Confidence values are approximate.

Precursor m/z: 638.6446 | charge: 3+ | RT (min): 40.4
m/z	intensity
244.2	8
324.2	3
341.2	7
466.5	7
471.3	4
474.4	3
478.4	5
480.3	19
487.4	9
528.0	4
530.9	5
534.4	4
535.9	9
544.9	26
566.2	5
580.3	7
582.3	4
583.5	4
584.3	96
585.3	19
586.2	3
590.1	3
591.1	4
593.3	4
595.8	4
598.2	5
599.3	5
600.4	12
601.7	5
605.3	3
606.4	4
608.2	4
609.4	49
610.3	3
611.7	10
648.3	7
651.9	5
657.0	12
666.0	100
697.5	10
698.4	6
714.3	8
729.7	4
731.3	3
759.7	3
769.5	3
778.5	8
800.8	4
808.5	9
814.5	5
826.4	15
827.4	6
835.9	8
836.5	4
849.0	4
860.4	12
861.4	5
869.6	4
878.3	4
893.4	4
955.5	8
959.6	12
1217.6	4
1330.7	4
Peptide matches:
* TTRPW[+31.9898]GEVEELPQDPK: 0.85
* none of these: 0.15
Chemical formula: C83H128N22O30 | Error: -2.5 ppm | Matched intensity: 74% | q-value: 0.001
Fragment assignments: 244.2: y2 | 487.4: y4 | 584.3: y5 | 697.5: y6 | 826.4: y7 | 955.5: y8 | 478.4: y8++ | 528.0: y9++ | 731.3: b6 | 860.4: b7 | 959.6: b8 | 480.3: b8++ | 544.9: b9++ | 1217.6: b10 | 609.4: b10++ | 1330.7: b11 | 666.0: b11++ | 835.9: b14++ | 808.5: y7-H2O | 535.9: b9-H2O++ | 600.4: b10-H2O++ | 657.0: b11-H2O++ | 714.3: b12++ or b6-NH3 | 585.3: y5 M+1 | 698.4: y6 M+1 | 827.4: y7 M+1 | 861.4: b7 M+1

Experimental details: Species sampled: Sus scrofa domesticus. Recorded for this sample: strain: Pietrain; material: ejaculated spermatozoa; health: mature fertile; fraction: gel band 3; extract: SDS extraction, SDS-PAGE in-gel tryptic digest. The proteins were cleaved with trypsin. Measured on LTQ Orbitrap Velos (CID). Expect fragment mass errors of up to 0.5 m/z.